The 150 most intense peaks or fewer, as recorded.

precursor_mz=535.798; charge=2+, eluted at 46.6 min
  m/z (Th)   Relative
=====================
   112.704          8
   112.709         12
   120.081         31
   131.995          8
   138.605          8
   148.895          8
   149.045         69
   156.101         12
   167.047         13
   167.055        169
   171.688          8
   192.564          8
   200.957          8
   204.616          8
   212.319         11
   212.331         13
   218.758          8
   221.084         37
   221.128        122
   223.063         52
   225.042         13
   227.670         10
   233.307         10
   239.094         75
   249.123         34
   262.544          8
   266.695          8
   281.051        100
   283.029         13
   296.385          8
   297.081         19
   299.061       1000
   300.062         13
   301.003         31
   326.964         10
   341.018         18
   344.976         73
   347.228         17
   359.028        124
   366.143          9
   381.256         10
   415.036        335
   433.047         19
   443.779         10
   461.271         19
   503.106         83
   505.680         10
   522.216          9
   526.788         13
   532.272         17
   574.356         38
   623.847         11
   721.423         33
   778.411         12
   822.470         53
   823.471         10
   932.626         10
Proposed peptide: TFTFLNK[Lactyl]K, 30%; or TFTFLNKK[Lactyl], 10%; or anything else, 60%
These differ only in where the modification sits.
Neutral mass: 1069.581 Da
Peak labels (best match):
  120.081 imm F
  221.128 a2
  249.123 b2
  347.228 y2
  461.271 y3
  526.788 p-H2O++
  574.356 y4
  721.423 y5
  822.470 y6
  823.471 y6 13C

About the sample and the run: Organism: Frankliniella sp. BIOUG14947-G11. Whole thrips ground in liquid nitrogen, urea lysis, TCA precipitation, trypsin digestion, anti-L-lactyllysine antibody immunoaffinity enrichment; nanoLC reversed-phase C18, 60 min gradient, Orbitrap data-dependent MS/MS (HCD). Conditions of this sample: material: whole insect; extract: anti-lactyllysine immunoaffinity enrichment. Digestion was done with trypsin. Mass spectrometer: Q Exactive HF. Fragmentation method: HCD.